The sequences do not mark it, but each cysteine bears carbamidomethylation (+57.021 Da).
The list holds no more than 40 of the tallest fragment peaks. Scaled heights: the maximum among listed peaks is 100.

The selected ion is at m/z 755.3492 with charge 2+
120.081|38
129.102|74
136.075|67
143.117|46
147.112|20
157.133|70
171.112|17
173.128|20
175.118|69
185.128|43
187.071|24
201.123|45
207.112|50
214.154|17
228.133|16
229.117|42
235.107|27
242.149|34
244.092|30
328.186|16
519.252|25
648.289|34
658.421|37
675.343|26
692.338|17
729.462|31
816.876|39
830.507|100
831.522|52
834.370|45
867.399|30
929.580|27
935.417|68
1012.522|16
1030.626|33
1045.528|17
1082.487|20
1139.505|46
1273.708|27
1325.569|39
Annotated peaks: 175.118 -> y1; 519.252 -> y4; 648.289 -> y5; 834.370 -> y6; 935.417 -> y7; 1082.487 -> y8; 1139.505 -> y9; 1325.569 -> y11; 185.128 -> b2; 242.149 -> b3; 157.133 -> a2; 214.154 -> a3; 244.092 -> GEG internal; 120.081 -> Imm-F
Putative peptide: ALGEGFTWETQDR (99%)
Monoisotopic mass: 1508.6896 Da; Precursor error: -3.8 ppm; Cleavages seen: 9 of 12; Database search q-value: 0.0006

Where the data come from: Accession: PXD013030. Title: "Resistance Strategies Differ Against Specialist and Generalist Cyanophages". Recorded for this sample: organism: Synechococcus; treatment: cyanophage infection. Cleaved with trypsin. Measured on Q Exactive (HCD).